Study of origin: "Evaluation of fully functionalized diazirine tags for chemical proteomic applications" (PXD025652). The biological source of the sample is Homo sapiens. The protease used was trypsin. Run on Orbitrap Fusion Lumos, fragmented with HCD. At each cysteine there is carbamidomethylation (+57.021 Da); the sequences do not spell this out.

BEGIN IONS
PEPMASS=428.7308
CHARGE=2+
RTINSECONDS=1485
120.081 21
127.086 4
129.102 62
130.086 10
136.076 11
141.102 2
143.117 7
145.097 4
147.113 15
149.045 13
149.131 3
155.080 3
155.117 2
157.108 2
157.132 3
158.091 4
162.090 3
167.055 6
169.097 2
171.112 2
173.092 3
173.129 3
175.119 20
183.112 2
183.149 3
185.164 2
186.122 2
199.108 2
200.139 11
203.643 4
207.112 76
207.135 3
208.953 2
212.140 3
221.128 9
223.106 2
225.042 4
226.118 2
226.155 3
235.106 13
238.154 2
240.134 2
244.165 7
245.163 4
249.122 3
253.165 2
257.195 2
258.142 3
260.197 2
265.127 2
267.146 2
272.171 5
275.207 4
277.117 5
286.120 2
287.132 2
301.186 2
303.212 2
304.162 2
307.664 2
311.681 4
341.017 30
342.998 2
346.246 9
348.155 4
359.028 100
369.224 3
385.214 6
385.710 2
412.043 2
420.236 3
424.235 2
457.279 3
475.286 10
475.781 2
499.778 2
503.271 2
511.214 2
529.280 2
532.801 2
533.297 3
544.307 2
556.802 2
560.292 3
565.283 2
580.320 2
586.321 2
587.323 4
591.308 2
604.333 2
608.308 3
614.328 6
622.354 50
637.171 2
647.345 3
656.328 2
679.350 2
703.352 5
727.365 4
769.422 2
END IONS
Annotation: 147.113 -> y1 +K; 275.207 -> y2 +K; 346.246 -> y3 +A; 475.286 -> y4 +E; 622.354 -> y5 +F; 311.681 -> y5^2; 769.422 -> y6 +F; 385.214 -> y6^2; 235.106 -> b2 +SF; 511.214 -> b4 +FE; 129.102 -> y1-18; 130.086 -> y1-17; 257.195 -> y2-18; 457.279 -> y4-18; 207.112 -> a2; 348.155 -> internal FEA; 120.081 -> imm F
Assignment: SFFEAKK
How sure: 99%
PTMs: none; Calculated mass: 855.4491 Da; Error: -2.3 ppm; Intensity explained: 42%; Neutral mass: 855.447 Da; Residues whose order the peaks leave open: none